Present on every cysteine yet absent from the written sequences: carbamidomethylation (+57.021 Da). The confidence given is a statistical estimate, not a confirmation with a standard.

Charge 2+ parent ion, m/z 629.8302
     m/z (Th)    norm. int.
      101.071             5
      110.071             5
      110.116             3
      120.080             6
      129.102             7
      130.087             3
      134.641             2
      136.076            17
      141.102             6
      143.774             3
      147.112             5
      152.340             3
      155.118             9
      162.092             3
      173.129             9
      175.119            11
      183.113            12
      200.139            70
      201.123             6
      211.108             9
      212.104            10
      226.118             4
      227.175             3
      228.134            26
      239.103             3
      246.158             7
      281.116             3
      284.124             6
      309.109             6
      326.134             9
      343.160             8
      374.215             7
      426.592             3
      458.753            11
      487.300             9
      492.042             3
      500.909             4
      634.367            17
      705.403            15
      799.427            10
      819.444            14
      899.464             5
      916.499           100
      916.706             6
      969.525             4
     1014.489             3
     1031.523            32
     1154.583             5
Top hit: NIDPNAFLQAR
Reliability: 99%
Molecular formula: C55H87N17O17 | Calculated monoisotopic mass: 1257.6466 Da | Mass error: -0.6 ppm | Explained intensity: 71% | Backbone bonds with an ion: 9 of 10 | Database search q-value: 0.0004 | Precursor neutral mass: 1257.646 Da | Residues whose order the peaks leave open: N1-I2
Peak identities: 101.07 [imm(Q)], 120.08 [imm(F)], 175.12 [y1], 200.14 [a2], 211.11 [b2-17], 212.10 [internal-PN], 228.13 [b2], 246.16 [y2], 326.13 [b3-17], 343.16 [b3], 374.22 [y3], 458.75 [y8^2], 487.30 [y4], 634.37 [y5], 705.40 [y6], 819.44 [y7], 899.46 [y8-17], 916.50 [y8], 1014.49 [y9-17], 1031.52 [y9]

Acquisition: Enzymatic digestion was performed using trypsin.